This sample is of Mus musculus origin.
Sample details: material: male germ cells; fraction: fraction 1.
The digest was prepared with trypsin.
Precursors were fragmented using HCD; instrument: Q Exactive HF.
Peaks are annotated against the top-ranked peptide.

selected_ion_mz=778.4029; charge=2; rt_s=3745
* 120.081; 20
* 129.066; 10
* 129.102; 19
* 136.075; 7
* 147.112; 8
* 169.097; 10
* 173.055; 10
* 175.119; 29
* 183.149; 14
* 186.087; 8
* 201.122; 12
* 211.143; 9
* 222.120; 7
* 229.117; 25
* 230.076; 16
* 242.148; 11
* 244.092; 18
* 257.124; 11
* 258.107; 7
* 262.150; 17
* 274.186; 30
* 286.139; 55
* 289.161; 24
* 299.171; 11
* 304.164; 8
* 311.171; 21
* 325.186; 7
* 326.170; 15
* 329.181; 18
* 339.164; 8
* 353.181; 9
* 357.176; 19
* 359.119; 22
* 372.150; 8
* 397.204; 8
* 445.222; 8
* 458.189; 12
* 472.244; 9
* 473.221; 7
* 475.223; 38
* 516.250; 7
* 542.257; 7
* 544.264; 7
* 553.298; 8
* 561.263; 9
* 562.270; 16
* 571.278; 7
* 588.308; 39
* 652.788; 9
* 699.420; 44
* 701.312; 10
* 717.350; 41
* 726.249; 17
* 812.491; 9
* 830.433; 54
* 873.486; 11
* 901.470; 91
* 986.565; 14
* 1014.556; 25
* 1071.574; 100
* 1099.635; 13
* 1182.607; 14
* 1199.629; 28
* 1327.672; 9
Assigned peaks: 175.119 [y1 +R], 289.161 [y2 +N], 475.223 [y4 +GE], 588.308 [y5 +I], 717.350 [y6 +E], 830.433 [y7 +L], 901.470 [y8 +A], 1014.556 [y9 +L], 1071.574 [y10 +G], 1199.629 [y11 +Q], 229.117 [b2 +LD], 286.139 [b3 +G], 357.176 [b4 +A], 542.257 [b6 +QG], 571.278 [y5-NH3], 1182.607 [y11-NH3], 339.164 [b4-H2O], 201.122 [a2], 329.181 [a4], 129.066 [internal GA], 173.055 [internal DG], 186.087 [internal QG], 242.148 [internal GLA], 244.092 [internal EN], 257.124 [internal GAQ], 299.171 [internal QGL], 372.150 [internal DGAQ]
Best match: LDGAQGLALEIGENR
Confidence: 0.99
Modified residues: none | Formula: C65H110N20O24 | Explained intensity: 60% | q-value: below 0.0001 | Protein match: PIH1 domain-containing protein 1 (Pih1d1, Q9CQJ2) | Residues: 229-243 | Species: Mus musculus | Precursor neutral mass: 1554.791 Da | Residues the ladder does not order: L1-D2, G12-E13